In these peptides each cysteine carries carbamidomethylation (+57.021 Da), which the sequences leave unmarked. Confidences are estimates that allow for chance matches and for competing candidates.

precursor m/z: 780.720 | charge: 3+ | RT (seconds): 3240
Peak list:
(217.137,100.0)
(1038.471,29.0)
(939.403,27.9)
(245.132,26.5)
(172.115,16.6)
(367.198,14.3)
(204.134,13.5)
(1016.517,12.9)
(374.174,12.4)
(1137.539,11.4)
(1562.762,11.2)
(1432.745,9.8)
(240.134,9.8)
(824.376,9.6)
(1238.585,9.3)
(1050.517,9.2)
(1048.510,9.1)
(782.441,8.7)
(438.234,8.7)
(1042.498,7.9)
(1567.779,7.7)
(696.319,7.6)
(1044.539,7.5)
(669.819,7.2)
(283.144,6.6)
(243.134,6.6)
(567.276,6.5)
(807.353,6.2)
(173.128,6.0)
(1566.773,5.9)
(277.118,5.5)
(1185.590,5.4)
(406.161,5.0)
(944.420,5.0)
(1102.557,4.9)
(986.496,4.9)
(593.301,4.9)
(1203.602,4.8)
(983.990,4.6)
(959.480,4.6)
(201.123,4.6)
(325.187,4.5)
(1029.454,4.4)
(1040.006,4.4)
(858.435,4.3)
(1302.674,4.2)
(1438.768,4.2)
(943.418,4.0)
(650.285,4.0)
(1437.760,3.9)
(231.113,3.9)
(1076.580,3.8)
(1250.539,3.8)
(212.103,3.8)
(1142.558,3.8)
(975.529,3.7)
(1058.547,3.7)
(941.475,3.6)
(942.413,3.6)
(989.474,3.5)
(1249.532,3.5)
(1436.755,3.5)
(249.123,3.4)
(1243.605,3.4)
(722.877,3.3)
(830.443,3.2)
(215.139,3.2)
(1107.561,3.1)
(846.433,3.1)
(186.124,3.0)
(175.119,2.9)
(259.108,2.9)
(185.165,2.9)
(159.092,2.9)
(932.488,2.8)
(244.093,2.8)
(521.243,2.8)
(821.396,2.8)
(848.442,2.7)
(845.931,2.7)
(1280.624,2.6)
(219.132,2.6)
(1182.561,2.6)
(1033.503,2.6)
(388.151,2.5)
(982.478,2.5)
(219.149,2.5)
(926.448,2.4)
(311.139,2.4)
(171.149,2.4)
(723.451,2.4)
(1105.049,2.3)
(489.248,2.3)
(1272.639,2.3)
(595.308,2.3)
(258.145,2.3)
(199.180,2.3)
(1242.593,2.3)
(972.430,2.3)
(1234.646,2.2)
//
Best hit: MIEFEKPNITVVDQEEAYGK (prob. 0.99)
Mods: none
Molecular formula: C104H162N24O35S
Share of listed intensity explained: 63%
Cleavages seen: 17 of 19
Precursor neutral mass: 2339.138 Da
Order not fixed by the main ion series: P7-N8, G19-K20
Explained peaks: y(2) at 204.134; y(3) at 367.198; y(4) at 438.234; y(5) at 567.276; y(6) at 696.319; y(7) at 824.376; y(8) at 939.403; y(9) at 1038.471; y(10) at 1137.539; y(11) at 1238.585; y(14) at 1562.762; y(15)²⁺ at 845.931; y(17)²⁺ at 983.990; y(18)²⁺ at 1048.510; y(19)²⁺ at 1105.049; b(2) at 245.132; b(3) at 374.174; b(4) at 521.243; b(5) at 650.285; b(8) at 989.474; b(9) at 1102.557; b(10) at 1203.602; b(11) at 1302.674; y(2)-H2O at 186.124; y(7)-NH3 at 807.353; y(18)-NH3²⁺ at 1040.006; b(10)-H2O at 1185.590; b(10)-H2O²⁺ at 593.301; a(2) at 217.137; internal-TV-CO at 173.128; internal-TV at 201.123; internal-PN at 212.103; internal-IT at 215.139; internal-EK-H2O at 240.134; internal-IE at 243.134; internal-DQ at 244.093; internal-EF-CO at 249.123; internal-EK at 258.145; internal-EF-H2O at 259.108; internal-EF at 277.118; internal-PNI at 325.187; internal-EFE-H2O at 388.151; internal-EFE at 406.161; y(15)²⁺+i at 846.433

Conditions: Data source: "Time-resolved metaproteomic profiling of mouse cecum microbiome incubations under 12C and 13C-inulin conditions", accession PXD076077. The peptides come from proteins digested with trypsin. The peptide ions were fragmented by HCD; the mass spectrometer was Orbitrap Fusion.